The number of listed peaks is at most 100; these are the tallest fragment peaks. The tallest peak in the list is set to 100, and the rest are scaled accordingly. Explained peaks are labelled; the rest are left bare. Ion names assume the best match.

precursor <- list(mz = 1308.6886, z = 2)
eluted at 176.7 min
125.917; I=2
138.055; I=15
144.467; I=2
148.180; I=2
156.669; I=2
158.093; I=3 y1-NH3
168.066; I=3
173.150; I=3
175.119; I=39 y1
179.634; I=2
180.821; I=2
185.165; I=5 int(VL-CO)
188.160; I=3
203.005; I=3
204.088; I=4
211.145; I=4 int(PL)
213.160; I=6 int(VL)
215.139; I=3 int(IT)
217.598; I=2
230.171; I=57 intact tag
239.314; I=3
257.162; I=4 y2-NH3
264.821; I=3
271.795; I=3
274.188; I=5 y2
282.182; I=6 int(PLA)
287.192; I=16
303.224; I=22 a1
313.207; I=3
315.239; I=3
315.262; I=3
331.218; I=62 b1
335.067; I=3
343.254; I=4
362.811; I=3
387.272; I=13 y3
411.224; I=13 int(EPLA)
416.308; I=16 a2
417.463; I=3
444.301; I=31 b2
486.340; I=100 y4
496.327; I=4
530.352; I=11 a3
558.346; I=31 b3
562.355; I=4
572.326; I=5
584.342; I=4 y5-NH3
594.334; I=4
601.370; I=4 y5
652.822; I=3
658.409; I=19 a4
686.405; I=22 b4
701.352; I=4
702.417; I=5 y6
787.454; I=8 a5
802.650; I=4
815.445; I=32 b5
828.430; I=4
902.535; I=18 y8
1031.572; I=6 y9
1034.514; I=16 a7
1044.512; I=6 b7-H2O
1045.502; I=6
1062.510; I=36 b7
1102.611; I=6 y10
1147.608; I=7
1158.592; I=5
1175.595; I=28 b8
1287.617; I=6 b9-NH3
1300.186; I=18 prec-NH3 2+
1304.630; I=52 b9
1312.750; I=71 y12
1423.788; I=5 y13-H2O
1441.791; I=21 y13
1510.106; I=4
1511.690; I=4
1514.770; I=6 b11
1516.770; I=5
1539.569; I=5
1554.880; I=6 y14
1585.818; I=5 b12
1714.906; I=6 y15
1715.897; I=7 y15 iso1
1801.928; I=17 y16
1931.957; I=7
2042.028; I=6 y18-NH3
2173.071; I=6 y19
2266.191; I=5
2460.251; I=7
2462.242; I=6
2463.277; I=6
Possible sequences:
1) [TMT6plex]-TINQESC[Carbamidomethyl]IEPLAESITDVLVR	0.99
PTMs: a TMT 6/10/11-plex tag on the N-terminus and carbamidomethylation on C7 | Molecular formula: C109[13C]4H191N28[15N]O39S | Mass error: -2.0 ppm | Explained intensity: 82% | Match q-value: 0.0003 | Protein match: Induced myeloid leukemia cell differentiation protein Mcl-1 (MCL1, Q07820) | Residues: 280-300 | Species: Homo sapiens | Stretches of unproven order: P10-L11, S14-I15

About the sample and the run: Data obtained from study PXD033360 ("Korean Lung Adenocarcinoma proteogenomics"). Origin (species): Homo sapiens. Conditions of this sample: material: lung tissue; clinical group: never-smoker lung adenocarcinoma without EGFR or ALK alteration; extract: tryptic peptides, high-pH reversed-phase fraction, global proteome; fraction: 8. Digestion of the proteins employed trypsin. These are HCD spectra acquired on Q Exactive.